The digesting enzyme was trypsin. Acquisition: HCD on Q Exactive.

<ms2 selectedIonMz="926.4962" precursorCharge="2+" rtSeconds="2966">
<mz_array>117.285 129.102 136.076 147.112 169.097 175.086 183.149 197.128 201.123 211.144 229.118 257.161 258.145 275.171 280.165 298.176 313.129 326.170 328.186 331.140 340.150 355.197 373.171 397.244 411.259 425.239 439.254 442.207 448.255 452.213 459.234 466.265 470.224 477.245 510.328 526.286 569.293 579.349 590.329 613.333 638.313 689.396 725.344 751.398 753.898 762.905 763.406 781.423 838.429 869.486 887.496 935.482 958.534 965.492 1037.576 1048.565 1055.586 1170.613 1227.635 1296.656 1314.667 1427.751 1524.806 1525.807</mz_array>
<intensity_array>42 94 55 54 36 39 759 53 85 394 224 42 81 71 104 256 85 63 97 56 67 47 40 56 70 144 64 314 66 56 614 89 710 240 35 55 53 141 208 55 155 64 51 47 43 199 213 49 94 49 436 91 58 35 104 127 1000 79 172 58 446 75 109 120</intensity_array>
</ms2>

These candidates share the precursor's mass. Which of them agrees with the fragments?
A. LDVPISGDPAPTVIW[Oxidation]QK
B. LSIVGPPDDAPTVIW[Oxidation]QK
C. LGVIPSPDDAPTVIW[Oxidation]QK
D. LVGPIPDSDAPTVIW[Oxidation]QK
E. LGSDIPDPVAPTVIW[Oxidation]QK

Candidate A: LDVPISGDPAPTVIW[Oxidation]QK.

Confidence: very likely
Peak identities: y(1)-H2O at 129.102, y(1) at 147.112, internal PA at 169.097, internal PI-CO at 183.149, internal VP at 197.128, a(2) at 201.123, internal PI at 211.144, b(2) at 229.118, y(2)-H2O at 257.161, y(2)-NH3 at 258.145, y(2) at 275.171, internal PIS-H2O at 280.165, internal PIS at 298.176, b(3) at 328.186, internal W[Oxidation]Q at 331.140, internal PISG at 355.197, internal ISGD at 373.171, a(4) at 397.244, internal PTVI at 411.259, b(4) at 425.239, y(3)-H2O at 459.234, internal PAPTV at 466.265, internal PISGD at 470.224, y(3) at 477.245, internal PAPTVI at 579.349, y(4) at 590.329, internal PTVIW[Oxidation] at 613.333, y(5) at 689.396, y(14)-H2O++ at 753.898, y(14)++ at 762.905, y(14)++ isotope at 763.406, y(7)-H2O at 869.486, y(7) at 887.496, y(8) at 958.534, b(10) at 965.492, y(9)-H2O at 1037.576, y(9) at 1055.586, y(10) at 1170.613, y(11) at 1227.635, y(12)-H2O at 1296.656, y(12) at 1314.667, y(13) at 1427.751, y(14) at 1524.806, y(14) isotope at 1525.807